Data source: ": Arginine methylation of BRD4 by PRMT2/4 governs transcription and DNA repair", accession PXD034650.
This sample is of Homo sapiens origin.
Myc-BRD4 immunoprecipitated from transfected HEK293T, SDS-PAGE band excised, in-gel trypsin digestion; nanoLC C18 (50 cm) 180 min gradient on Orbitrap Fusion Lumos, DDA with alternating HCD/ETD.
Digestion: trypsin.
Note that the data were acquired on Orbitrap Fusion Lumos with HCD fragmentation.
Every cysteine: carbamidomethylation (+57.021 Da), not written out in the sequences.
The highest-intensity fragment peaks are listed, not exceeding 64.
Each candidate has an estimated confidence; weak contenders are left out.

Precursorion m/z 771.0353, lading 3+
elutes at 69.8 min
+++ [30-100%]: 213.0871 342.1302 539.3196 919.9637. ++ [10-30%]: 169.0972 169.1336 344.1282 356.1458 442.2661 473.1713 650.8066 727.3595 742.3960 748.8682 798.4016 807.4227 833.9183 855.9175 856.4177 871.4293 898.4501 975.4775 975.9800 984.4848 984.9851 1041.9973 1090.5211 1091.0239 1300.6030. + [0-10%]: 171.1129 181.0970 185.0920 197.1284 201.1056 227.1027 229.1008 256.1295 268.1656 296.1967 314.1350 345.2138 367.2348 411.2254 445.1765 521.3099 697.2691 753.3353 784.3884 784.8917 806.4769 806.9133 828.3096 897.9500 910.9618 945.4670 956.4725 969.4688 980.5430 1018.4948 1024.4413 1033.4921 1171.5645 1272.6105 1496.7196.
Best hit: no confident match